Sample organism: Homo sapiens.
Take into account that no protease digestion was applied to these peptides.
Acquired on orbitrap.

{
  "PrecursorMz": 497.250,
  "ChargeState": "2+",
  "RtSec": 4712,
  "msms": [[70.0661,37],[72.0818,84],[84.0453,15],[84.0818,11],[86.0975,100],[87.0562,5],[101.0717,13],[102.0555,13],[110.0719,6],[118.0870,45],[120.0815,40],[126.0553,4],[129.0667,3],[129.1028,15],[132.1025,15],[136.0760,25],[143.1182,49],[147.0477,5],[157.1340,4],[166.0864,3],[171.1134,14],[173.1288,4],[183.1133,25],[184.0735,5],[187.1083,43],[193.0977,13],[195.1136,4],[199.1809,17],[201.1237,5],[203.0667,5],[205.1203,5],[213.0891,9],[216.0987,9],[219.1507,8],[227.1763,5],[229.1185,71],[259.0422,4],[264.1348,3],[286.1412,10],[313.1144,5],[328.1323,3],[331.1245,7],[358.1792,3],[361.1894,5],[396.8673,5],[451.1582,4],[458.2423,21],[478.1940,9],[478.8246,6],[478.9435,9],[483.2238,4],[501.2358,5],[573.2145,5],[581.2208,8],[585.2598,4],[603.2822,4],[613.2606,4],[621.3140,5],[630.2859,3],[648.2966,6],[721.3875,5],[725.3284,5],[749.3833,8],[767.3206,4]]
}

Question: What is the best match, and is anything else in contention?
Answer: GLDSQFVEV, high

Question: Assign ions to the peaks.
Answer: Imm-V = 72.0818; Imm-E-H2O = 84.0453; Imm-L/I = 86.0975; Imm-Q = 101.0717; Imm-E = 102.0555; y_1 = 118.0870; Imm-F = 120.0815; a_2 = 143.1182; b_2 = 171.1134; internal DS = 203.0667; internal SQ = 216.0987; y_2-H2O = 229.1185; b_3 = 286.1412; internal DSQ-H2O = 313.1144; internal DSQ = 331.1245; internal DSQF = 478.1940; b_5-H2O = 483.2238; b_5 = 501.2358; y_5 = 621.3140; b_6-H2O = 630.2859; b_6 = 648.2966

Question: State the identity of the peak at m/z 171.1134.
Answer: m/z 171.1134 is labelled b_2, which refers to the first 2 residues (GL), charge 1+.

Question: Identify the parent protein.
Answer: Sodium- and chloride-dependent taurine transporter (SLC6A6, P31641), residues 399 to 407.

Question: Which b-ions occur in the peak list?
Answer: b2, b3, b5 and b6.

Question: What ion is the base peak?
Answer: m/z: 86.0975 | Ion: Imm-L/I | Description: the immonium ion of leucine or isoleucine